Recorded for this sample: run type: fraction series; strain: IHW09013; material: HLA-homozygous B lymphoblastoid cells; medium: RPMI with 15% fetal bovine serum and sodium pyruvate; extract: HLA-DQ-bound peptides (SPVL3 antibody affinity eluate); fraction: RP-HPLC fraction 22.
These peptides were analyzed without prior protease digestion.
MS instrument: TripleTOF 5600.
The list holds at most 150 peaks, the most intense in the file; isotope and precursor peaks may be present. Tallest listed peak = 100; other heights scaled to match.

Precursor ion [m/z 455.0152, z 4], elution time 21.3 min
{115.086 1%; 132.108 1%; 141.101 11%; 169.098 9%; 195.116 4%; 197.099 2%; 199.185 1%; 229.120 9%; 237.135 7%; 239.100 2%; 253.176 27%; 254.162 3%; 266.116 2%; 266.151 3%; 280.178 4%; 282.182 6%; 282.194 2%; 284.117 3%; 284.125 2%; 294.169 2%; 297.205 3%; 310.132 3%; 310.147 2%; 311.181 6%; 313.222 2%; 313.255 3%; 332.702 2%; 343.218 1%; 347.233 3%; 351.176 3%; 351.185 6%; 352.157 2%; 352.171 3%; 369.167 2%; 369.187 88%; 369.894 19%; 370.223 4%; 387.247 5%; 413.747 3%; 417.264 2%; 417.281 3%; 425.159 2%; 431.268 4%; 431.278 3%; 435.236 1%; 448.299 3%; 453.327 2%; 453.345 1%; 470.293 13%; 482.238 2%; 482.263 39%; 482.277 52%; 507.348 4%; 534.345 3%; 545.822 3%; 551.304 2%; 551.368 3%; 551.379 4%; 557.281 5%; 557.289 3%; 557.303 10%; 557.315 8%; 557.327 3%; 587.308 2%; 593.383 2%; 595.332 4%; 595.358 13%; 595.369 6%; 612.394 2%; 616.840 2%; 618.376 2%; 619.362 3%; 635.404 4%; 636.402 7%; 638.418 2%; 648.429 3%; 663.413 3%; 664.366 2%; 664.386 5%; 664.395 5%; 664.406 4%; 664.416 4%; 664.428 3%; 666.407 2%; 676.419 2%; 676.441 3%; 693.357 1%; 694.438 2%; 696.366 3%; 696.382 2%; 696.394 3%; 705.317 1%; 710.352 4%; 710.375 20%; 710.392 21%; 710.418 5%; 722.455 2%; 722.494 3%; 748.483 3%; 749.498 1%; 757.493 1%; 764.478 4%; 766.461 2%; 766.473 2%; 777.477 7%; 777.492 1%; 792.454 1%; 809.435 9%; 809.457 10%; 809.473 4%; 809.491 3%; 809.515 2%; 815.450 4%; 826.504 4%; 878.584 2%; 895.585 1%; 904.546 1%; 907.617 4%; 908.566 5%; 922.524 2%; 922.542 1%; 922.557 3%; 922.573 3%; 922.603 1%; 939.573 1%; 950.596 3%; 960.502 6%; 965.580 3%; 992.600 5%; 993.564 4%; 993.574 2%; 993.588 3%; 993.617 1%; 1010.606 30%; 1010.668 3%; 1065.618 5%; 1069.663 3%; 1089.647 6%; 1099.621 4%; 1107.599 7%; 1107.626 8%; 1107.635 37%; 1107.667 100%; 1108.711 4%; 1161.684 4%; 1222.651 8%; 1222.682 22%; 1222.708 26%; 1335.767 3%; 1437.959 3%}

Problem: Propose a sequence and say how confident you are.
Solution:
#1 RPDIIDPAILRPGRLD - 98%

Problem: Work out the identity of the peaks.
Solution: 141.101 = internal PA-CO | 169.098 = internal PA | 229.120 = y2-H2O | 237.135 = b2-NH3 | 254.162 = b2 | 282.182 = internal PAI | 284.125 = internal DPA | 311.181 = internal RPG | 351.176 = b3-H2O | 352.171 = b3-NH3 | 369.187 = b3 | 369.894 = y10^3 | 370.223 = y10^3 iso1 | 413.747 = y7^2 | 470.293 = y8^2 | 482.277 = b4 | 545.822 = y10-NH3^2 | 551.368 = internal PAILR | 557.303 = y5 | 595.358 = b5 | 648.429 = internal PAILRP | 693.357 = b6-NH3 | 696.366 = y6-NH3 | 710.375 = b6 | 809.457 = y7-NH3 | 826.504 = y7 | 922.557 = y8-NH3 | 939.573 = y8 | 992.600 = y9-H2O | 993.588 = y9-NH3 | 1010.606 = y9 | 1089.647 = y10-H2O | 1107.667 = y10 | 1222.682 = y11 | 1335.767 = y12